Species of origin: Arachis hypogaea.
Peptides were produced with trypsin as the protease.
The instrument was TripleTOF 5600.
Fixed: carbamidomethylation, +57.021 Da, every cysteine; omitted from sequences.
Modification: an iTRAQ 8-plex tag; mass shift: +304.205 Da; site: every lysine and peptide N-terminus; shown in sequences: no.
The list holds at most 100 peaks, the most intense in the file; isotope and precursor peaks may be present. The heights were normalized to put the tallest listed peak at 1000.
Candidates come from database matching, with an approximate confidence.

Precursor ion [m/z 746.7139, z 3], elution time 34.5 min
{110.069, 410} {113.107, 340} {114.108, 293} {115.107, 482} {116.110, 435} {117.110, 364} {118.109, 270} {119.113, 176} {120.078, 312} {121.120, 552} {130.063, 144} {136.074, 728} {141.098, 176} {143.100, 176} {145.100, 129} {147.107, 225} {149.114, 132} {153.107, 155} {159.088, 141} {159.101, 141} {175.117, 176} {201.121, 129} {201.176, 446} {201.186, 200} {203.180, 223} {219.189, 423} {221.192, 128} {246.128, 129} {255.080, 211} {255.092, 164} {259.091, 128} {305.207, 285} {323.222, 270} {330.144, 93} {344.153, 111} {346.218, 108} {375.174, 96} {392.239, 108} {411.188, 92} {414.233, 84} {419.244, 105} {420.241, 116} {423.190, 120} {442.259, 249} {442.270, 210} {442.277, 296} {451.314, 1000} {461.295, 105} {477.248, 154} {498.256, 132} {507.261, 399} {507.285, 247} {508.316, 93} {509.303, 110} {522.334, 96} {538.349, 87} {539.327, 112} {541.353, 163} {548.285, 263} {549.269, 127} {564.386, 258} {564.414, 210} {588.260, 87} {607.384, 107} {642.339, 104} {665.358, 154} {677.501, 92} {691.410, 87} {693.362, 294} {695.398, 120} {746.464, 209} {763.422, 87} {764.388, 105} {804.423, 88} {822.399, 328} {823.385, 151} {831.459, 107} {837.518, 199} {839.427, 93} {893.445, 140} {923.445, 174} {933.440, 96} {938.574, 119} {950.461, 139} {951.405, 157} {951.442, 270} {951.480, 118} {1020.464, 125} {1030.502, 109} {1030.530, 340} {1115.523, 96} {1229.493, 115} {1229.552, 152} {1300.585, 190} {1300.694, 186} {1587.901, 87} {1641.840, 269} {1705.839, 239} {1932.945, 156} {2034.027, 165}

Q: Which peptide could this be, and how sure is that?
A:
1. SDWEEYDATCLIK | 0.99

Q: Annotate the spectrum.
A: 113.107 = tag reporter, 114.108 = tag reporter, 115.107 = tag reporter, 116.110 = tag reporter, 117.110 = tag reporter, 118.109 = tag reporter, 119.113 = tag reporter, 121.120 = tag reporter, 136.074 = Y immonium, 375.174 = internal-TCL, 392.239 = b1+, 451.314 = y1+, 507.285 = b2+, 564.414 = y2+, 665.358 = a3+, 677.501 = y3+, 693.362 = b3+, 764.388 = y10-H2O++, 822.399 = b4+, 837.518 = y4+, 923.445 = a5+, 933.440 = b5-H2O+, 938.574 = y5+, 951.442 = b5+, 1229.552 = b7+, 1300.585 = b8+

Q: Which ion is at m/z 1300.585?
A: Ion: b8+. m/z: 1300.585. Corresponds to the first 8 residues (SDWEEYDA), charge 1+.